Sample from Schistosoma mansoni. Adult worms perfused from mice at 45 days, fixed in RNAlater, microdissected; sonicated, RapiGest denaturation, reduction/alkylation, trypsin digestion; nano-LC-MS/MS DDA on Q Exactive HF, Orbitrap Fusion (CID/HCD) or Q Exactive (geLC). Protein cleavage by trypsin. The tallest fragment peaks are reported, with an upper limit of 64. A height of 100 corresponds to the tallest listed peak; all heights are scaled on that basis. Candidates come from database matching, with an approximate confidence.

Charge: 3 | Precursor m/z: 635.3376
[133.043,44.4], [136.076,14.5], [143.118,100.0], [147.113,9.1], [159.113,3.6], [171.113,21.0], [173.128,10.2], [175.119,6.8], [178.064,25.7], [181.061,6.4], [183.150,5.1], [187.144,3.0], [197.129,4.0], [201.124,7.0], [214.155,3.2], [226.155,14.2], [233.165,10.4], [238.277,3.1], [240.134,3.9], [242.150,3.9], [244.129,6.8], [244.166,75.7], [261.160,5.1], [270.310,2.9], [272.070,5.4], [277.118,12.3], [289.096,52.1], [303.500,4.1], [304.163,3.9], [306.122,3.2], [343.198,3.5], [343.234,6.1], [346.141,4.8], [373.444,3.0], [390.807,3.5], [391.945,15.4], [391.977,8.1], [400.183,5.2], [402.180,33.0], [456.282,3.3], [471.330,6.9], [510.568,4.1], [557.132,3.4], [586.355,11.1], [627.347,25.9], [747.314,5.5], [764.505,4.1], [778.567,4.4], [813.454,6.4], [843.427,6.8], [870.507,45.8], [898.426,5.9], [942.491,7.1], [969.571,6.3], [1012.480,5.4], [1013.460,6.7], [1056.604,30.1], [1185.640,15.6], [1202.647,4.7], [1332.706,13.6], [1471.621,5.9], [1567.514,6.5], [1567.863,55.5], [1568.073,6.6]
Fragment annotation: [(147.113, "y1+ +K"), (244.166, "y2+ +P"), (343.234, "y3+ +V"), (471.330, "y4+ +K"), (586.355, "y5+ +D"), (870.507, "y8+ +GNL"), (969.571, "y9+ +V"), (1056.604, "y10+ +S"), (1185.640, "y11+ +E"), (1332.706, "y12+ +F"), (171.113, "b2+ +GI"), (226.155, "y2-H2O+"), (143.118, "a2+"), (197.129, "int VP"), (214.155, "int QL-CO"), (233.165, "int LF-CO"), (242.150, "int QL"), (244.129, "int DK"), (261.160, "int LF"), (277.118, "int FE"), (289.096, "int C(cam)Q"), (343.198, "int DKV"), (400.183, "int GNLD"), (402.180, "int IC(cam)Q"), (456.282, "int LDKV"), (133.043, "imm. C(cam)")]
Match: GIC(cam)QLFESVGNLDKVPK
Estimated confidence: 99%
PTMs: carbamidomethylation on C3
Molecular formula: C84H138N22O26S
Precursor error: +1.9 ppm
Explained intensity: 64%
Order taken from the database: G1-I2, C3-L5, G10-L12